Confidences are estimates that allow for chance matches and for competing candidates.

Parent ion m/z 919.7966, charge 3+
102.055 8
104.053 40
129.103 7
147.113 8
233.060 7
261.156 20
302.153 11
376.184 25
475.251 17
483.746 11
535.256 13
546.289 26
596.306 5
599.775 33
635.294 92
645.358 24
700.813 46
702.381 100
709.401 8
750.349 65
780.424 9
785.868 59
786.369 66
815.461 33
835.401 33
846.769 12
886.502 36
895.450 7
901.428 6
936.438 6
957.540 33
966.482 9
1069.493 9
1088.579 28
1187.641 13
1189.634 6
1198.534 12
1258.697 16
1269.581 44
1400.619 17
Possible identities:
1. LPGEGAALADACEAMVAVMAALGVAVDGGK: 55%
2. PLGEGAALADACEAMVAVMAALGVAVDGGK: 45%
The order of two neighbouring residues is in doubt.
Fragment assignments under the best match:
y1 147.113
y3 261.156
y4 376.184
y5 475.251
y6 546.289
y7 645.358
y8 702.381
y9 815.461
y10 886.502
y11 957.540
y12 1088.579
y13 1187.641
y14 1258.697
b7 596.306
b9 780.424
b10 895.450
b11 966.482
b12 1069.493
b13 1198.534
b14 1269.581
b15 1400.619
y1-H2O 129.103
int. CE 233.060
int. AMV 302.153
immonium E 102.055
immonium M 104.053

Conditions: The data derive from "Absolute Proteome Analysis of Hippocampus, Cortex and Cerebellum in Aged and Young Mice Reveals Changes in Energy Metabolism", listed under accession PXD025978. Taxon: Mus musculus. The sample: strain: C57BL/10J; extract: SDS lysate, MED FASP LysC and trypsin digest. The digesting enzyme was trypsin. Spectra were acquired by HCD fragmentation; the instrument was Q Exactive HF.